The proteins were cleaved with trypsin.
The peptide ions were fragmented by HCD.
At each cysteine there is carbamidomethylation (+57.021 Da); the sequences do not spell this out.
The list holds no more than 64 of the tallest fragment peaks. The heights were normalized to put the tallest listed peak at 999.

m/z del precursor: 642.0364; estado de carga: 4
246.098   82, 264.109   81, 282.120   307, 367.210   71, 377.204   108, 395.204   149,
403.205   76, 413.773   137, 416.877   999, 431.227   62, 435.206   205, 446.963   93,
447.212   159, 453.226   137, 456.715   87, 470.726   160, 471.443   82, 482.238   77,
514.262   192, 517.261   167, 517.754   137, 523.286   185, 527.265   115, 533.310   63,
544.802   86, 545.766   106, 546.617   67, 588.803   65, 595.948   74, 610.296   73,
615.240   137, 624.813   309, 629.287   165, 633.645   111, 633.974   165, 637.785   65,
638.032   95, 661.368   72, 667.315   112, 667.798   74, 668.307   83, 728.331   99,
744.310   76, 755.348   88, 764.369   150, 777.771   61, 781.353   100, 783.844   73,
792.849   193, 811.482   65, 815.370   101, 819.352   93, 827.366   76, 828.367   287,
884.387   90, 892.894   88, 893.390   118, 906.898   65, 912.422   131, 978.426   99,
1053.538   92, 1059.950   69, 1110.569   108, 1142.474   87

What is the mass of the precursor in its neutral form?
2564.116 Da, i.e. (m/z − 1.00728) × 4.

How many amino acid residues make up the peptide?
Peptide length = 22 residues.

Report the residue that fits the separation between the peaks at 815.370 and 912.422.
With a residue mass of 97.053, proline (P) matches the gap of 97.052.

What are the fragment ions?
377.204  y3
514.262  y4
629.287  y5
815.370  y6
912.422  y7
456.715  y7++
728.331  y11++
792.849  y12++
828.367  y13++
892.894  y14++
978.426  y16++
282.120  b3
395.204  b4
482.238  b5
610.296  b6
667.315  b7
781.353  b8
827.366  b15++
783.844  y12-H2O++
884.387  y14-NH3++
264.109  b3-H2O
367.210  a4
637.785  precursor-NH3++++
638.032  precursor-NH3++++ isotope
893.390  y14++ isotope

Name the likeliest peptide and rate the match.
GSHISQGNEAEEREEPWDHTEK (99%)

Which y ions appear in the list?
y3, y4, y5, y6, y7, y11, y12, y13, y14 and y16.